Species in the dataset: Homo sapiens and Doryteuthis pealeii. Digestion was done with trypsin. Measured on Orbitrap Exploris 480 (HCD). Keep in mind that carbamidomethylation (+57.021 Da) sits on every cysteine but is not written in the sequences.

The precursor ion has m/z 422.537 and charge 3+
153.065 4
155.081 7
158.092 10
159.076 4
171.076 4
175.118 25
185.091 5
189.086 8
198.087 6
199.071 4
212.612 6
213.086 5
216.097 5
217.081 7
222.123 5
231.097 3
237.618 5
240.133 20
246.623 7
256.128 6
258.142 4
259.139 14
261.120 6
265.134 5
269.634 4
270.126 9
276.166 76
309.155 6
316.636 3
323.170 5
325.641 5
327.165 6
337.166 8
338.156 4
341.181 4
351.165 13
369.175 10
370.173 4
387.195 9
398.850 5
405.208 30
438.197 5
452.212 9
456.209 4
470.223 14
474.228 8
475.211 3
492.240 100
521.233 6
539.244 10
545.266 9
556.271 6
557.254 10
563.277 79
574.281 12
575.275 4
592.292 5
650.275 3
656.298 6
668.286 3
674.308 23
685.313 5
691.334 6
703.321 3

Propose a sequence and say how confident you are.
EKETSQASETR
Chance of being right: 0.99

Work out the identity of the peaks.
y1-NH3: 158.092
internal AS: 159.076
internal TS-H2O: 171.076
y1: 175.118
b3-H2O^2: 185.091
internal TS: 189.086
internal SQ-H2O: 198.087
internal SE-H2O: 199.071
internal ET-H2O: 213.086
internal SQ: 216.097
internal SE: 217.081
internal ET: 231.097
y4-H2O^2: 237.618
b2-H2O: 240.133
y4^2: 246.623
b2: 258.142
y2-NH3: 259.139
y2: 276.166
y6-H2O^2: 337.166
b3-H2O: 369.175
y3-H2O: 387.195
y3: 405.208
b4-H2O: 470.223
y4-H2O: 474.228
y4-NH3: 475.211
y4: 492.240
y5-H2O: 545.266
b5-H2O: 557.254
y5: 563.277
y6-NH3: 674.308
b6-H2O: 685.313
y6: 691.334
b6: 703.321

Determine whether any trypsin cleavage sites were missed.
1 (after K2).

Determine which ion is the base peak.
m/z 492.240 corresponds to y4, i.e. the last 4 residues (SETR), charge 1+.

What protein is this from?
Kinesin heavy chain (P21613, Doryteuthis pealeii), residues 686 to 696.

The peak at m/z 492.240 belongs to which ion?
At m/z 492.240 the ion is y4, which denotes the last 4 residues (SETR), charge 1+.